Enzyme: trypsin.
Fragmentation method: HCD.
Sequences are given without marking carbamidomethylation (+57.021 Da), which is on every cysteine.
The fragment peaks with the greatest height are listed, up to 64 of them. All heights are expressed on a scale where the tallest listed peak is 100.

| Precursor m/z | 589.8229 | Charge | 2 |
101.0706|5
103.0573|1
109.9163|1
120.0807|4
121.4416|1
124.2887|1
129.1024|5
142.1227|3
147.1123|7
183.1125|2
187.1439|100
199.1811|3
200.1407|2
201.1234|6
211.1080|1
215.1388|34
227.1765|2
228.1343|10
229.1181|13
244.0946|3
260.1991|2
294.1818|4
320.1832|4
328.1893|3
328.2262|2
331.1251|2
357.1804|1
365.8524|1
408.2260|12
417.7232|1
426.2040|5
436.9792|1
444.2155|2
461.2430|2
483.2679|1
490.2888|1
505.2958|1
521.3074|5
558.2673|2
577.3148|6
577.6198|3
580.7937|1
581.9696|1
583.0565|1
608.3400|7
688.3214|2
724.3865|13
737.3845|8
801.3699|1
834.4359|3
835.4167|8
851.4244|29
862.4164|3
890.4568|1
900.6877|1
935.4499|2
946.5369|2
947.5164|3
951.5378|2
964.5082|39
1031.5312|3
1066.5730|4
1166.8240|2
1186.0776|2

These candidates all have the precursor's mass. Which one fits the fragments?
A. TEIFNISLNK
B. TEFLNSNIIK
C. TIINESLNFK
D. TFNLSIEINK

Pick C, TIINESLNFK. The matched b and y ions number 1 for A, 2 for B, 10 for C and 1 for D.

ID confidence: 99%
Ions assigned: y1 +K 147.1123 | y2 +F 294.1818 | y3 +N 408.2260 | y4 +L 521.3074 | y5 +S 608.3400 | y6 +E 737.3845 | y7 +N 851.4244 | y8 +I 964.5082 | b2 +TI 215.1388 | b3 +I 328.2262 | y1-H2O 129.1024 | a2 187.1439 | internal SL-H2O 183.1125 | internal II-CO 199.1811 | internal IN-CO 200.1407 | internal SL 201.1234 | internal II 227.1765 | internal IN 228.1343 | internal NE 244.0946 | internal NES 331.1251 | Imm-F 120.0807